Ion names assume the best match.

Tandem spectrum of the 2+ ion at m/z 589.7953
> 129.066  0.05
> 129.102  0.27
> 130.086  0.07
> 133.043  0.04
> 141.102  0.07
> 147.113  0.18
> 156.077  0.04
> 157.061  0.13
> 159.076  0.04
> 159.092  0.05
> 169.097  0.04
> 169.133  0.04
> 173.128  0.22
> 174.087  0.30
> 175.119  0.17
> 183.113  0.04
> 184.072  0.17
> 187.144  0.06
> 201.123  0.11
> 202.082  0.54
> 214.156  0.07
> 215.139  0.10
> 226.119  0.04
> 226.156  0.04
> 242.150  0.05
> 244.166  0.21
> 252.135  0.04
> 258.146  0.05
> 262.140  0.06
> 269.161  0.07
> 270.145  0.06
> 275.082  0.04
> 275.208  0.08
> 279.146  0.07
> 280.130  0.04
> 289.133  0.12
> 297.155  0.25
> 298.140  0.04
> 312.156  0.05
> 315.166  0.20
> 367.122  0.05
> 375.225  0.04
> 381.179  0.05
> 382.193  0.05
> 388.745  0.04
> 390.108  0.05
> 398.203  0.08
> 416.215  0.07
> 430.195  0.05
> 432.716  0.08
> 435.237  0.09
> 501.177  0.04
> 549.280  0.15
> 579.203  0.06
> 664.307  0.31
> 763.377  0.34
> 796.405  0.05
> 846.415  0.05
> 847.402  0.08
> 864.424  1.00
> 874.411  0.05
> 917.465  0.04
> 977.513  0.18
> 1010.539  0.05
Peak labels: y1 = 147.11 | y2 = 275.21 | y3 = 435.24 | y4 = 549.28 | y5 = 664.31 | y6 = 763.38 | y6++ = 382.19 | y7 = 864.42 | y7++ = 432.72 | y8 = 977.51 | b2 = 202.08 | b3 = 315.17 | b4 = 416.22 | y1-H2O = 129.10 | y1-NH3 = 130.09 | y7-H2O = 846.42 | y7-NH3 = 847.40 | b2-H2O = 184.07 | b3-H2O = 297.16 | b3-NH3 = 298.14 | b4-H2O = 398.20 | a2 = 174.09 | SI-CO internal = 173.13 | SI-H2O internal = 183.11 | IT-CO internal = 187.14 | SI internal = 201.12 | IT internal = 215.14 | NC(+57.02) internal = 275.08 | C(+57.02)K internal = 289.13 | DNC(+57.02) internal = 390.11 | TVDN internal = 430.20 | Imm-C(cam) = 133.04
Peptide: NSITVDNC(+57.02)KK, 0.99
Modified residues: carbamidomethylation on C8
Calculated monoisotopic mass: 1177.5761 Da
Explained intensity: 73%
Bond coverage: 8 of 9
Order taken from the database: N1-S2

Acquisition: Source organism: Homo sapiens. Sample conditions: clinical group: histologically normal; time: adult; material: natural killer cells; extract: SDS-PAGE gel protein fractionation; method: gel fractionation, LTQ Orbitrap Elite; fraction: 13. For these spectra the fragmentation method was HCD.